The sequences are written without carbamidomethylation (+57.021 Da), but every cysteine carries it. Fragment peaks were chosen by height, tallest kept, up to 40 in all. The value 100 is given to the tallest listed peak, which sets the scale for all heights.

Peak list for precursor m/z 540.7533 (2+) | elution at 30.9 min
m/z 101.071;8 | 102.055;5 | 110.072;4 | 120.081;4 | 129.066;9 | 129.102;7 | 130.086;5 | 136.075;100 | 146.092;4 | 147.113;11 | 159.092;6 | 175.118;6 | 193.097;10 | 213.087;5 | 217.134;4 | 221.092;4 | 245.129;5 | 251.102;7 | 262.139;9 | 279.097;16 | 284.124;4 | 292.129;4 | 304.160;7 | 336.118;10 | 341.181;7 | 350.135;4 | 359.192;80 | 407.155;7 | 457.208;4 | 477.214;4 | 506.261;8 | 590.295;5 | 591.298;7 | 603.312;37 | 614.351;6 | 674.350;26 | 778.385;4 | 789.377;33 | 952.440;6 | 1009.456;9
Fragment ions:
147.113,y1
262.139,y2
359.192,y3
506.261,y4
603.312,y5
674.350,y6
789.377,y7
952.440,y8
1009.456,y9
129.066,b2
292.129,b3
407.155,b4
129.102,y1-H2O
130.086,y1-NH3
341.181,y3-H2O
101.071,a2
193.097,int GY-CO
213.087,int PD
217.134,int PF-CO
221.092,int GY
245.129,int PF
251.102,int YD-CO
279.097,int YD
284.124,int DAP
336.118,int GYD
350.135,int YDA
457.208,int PFPD
120.081,Imm-F
136.075,Imm-Y
Proposed sequence: AGYDAPFPDK 99%
PTMs: none
Formula: C50H69N11O16
Calculated mass: 1079.4924 Da
Bonds covered: 9 of 9
Measured neutral mass: 1079.492 Da

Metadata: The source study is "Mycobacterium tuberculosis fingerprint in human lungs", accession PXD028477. Organisms in this study: Homo sapiens and Mycobacterium tuberculosis H37Rv. Experimental condition: material: exhaled breath condensate; extract: total protein, trypsin digest. The proteins had been digested by trypsin. Mass spectrometer used: Q Exactive HF-X.